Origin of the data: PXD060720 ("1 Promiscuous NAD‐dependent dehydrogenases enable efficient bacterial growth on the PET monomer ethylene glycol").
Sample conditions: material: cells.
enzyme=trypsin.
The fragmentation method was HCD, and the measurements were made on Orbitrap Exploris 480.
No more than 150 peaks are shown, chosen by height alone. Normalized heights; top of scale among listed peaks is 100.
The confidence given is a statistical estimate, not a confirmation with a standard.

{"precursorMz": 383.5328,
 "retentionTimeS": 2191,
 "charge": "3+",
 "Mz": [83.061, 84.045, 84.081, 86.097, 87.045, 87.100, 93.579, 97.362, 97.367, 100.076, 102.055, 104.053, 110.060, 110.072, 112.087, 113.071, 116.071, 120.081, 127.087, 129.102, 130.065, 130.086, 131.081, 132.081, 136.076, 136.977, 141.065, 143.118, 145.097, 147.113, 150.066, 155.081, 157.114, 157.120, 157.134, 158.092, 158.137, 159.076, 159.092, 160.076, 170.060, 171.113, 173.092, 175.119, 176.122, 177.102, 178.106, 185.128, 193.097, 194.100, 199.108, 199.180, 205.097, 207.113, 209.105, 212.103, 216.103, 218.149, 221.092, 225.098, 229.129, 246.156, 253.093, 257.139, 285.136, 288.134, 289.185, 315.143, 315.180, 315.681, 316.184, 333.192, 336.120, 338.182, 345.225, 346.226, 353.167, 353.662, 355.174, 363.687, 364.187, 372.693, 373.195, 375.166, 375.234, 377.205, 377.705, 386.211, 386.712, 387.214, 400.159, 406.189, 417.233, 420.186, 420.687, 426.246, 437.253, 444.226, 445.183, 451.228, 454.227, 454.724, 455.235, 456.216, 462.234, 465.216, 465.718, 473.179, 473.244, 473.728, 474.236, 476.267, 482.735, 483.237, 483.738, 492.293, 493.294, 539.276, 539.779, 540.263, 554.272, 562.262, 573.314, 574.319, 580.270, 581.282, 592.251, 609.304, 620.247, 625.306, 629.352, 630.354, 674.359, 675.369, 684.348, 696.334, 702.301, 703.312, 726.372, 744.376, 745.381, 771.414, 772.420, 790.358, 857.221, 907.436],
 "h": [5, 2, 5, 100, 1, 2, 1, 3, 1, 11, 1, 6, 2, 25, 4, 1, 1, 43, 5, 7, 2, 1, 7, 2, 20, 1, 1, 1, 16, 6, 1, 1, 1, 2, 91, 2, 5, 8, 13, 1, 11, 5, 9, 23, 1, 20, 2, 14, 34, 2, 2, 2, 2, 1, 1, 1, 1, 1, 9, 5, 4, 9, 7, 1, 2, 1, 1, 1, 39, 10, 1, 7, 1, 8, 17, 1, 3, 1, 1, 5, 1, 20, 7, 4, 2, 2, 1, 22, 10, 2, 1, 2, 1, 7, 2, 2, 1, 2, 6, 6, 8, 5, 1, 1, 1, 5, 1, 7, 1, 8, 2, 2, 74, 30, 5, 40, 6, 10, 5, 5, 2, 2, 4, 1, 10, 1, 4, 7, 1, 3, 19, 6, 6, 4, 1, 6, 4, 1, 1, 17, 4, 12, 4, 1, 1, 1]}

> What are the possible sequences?
1. ALGYDHFVAR (99%)

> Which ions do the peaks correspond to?
175.119: y1+ | 246.156: y2+ | 345.225: y3+ | 492.293: y4+ | 629.352: y5+ | 315.180: y5++ | 744.376: y6+ | 372.693: y6++ | 907.436: y7+ | 454.227: y7++ | 482.735: y8++ | 539.276: y9++ | 185.128: b2+ | 158.092: y1-NH3+ | 229.129: y2-NH3+ | 726.372: y6-H2O+ | 363.687: y6-H2O++ | 473.728: y8-H2O++ | 157.134: a2+ | 143.118: int(LG-CO) | 171.113: int(LG) | 193.097: int(GY-CO) | 221.092: int(GY) | 225.098: int(DH-CO) | 253.093: int(DH) | 257.139: int(HF-CO) | 285.136: int(HF) | 336.120: int(GYD) | 400.159: int(DHF) | 473.179: int(GYDH) | 86.097: L/I immonium | 110.072: H immonium | 112.087: R-NH3 immonium | 120.081: F immonium | 136.076: Y immonium | 87.100: L/I immonium iso1 | 158.137: a2+ iso1 | 176.122: y1+ iso1 | 194.100: int(GY-CO) iso1 | 315.681: y5++ iso1 | 316.184: y5++ iso2 | 346.226: y3+ iso1 | 364.187: y6-H2O++ iso1 | 373.195: y6++ iso1 | 454.724: y7++ iso1 | 483.237: y8++ iso1 | 483.738: y8++ iso2 | 493.294: y4+ iso1 | 539.779: y9++ iso1 | 630.354: y5+ iso1 | 745.381: y6+ iso1

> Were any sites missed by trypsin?
No.

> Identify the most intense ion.
You are looking at L/I immonium at m/z 86.097, which corresponds to the immonium ion of leucine or isoleucine.

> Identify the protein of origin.
Exodeoxyribonuclease III Xth (Pden_2372, A1B4L8), residues 50 to 59.

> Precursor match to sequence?
The theoretical value, m/z 383.5331, yields a relative error of -0.8 ppm.